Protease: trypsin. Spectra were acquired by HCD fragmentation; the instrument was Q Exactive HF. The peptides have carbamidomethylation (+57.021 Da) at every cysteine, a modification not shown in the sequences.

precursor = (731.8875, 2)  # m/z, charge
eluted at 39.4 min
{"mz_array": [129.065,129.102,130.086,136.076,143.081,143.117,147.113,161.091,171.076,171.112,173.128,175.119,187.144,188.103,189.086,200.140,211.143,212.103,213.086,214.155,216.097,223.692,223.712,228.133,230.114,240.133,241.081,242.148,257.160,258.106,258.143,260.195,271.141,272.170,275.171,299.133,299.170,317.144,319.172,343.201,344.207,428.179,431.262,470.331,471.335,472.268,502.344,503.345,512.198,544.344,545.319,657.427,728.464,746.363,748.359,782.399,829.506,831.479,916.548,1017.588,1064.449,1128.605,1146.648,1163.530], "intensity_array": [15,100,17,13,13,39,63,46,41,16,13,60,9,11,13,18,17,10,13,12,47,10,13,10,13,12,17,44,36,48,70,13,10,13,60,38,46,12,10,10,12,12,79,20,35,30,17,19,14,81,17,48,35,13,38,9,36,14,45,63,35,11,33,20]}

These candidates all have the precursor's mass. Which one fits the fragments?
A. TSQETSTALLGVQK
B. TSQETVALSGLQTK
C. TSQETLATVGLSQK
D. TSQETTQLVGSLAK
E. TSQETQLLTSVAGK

Which one? A, TSQETSTALLGVQK. Count the b and y ions that match: 12 for A, 6 for B, 7 for C, 6 for D and 7 for E.

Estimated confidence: near certain
Peak assignments:
147.11,y1+
275.17,y2+
431.26,y4+
544.34,y5+
657.43,y6+
728.46,y7+
829.51,y8+
916.55,y9+
1017.59,y10+
1146.65,y11+
189.09,b2+
317.14,b3+
129.10,y1-H2O+
130.09,y1-NH3+
257.16,y2-H2O+
258.14,y2-NH3+
171.08,b2-H2O+
299.13,b3-H2O+
428.18,b4-H2O+
161.09,a2+
143.12,internal-LG-CO
171.11,internal-LG
188.10,internal-SQ-CO
200.14,internal-VQ-CO
216.10,internal-SQ
228.13,internal-VQ
230.11,internal-QE-CO
258.11,internal-QE